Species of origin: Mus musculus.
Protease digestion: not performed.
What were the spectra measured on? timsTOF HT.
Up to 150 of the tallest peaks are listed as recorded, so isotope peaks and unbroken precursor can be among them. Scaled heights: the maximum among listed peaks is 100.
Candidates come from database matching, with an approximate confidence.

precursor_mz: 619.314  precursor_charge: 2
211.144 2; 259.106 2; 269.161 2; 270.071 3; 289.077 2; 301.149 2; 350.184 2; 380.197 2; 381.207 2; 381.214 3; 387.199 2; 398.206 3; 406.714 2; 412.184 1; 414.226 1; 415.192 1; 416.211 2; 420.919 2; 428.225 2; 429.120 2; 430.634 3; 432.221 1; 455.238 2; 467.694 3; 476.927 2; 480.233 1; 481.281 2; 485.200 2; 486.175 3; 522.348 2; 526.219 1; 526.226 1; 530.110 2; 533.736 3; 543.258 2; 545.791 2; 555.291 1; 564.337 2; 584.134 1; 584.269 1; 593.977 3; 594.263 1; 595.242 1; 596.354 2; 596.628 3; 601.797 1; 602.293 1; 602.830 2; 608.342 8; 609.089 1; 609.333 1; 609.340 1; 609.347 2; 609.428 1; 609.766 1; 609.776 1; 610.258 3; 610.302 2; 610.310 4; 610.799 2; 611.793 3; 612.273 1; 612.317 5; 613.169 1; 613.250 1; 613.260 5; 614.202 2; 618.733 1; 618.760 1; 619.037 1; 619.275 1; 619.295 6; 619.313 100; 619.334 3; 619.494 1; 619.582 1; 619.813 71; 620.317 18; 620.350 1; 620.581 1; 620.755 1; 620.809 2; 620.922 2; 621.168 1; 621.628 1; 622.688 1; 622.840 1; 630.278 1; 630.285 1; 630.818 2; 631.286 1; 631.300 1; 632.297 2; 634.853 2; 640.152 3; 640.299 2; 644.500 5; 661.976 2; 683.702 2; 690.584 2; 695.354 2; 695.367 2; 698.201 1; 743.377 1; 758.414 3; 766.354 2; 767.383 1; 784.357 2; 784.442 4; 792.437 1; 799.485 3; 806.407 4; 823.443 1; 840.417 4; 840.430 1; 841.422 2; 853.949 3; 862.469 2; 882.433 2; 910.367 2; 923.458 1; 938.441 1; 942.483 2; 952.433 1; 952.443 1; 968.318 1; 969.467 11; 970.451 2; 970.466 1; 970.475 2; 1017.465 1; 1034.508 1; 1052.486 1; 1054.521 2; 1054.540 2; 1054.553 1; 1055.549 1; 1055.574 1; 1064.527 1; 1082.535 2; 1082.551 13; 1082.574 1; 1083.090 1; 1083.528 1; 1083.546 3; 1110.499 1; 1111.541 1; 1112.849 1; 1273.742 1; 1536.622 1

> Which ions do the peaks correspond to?
269.161 y2; 398.206 y3; 608.342 y5; 695.367 y6; 823.443 y7; 1052.486 y9; 301.149 b3; 415.192 b4; 543.258 b5; 630.278 b6; 840.417 b8; 969.467 b9; 1082.551 b10; 380.197 y3-H2O; 806.407 y7-NH3; 1034.508 y9-H2O; 526.226 b5-NH3; 612.273 b6-H2O; 613.260 b6-NH3; 952.443 b9-NH3; 1064.527 b10-H2O; 387.199 a4; 602.293 a6; 1054.553 a10; 610.310 parent-H2O^2; 610.799 parent-NH3^2; 619.313 parent^2; 609.340 y5 iso1; 841.422 b8 iso1; 970.466 b9 iso1; 970.475 b9 iso1; 1055.549 a10 iso1

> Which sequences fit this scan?
KGDNQSPIELH (fairly confident) / GKPDLPSQDPAN-[Amidated] (doubtful)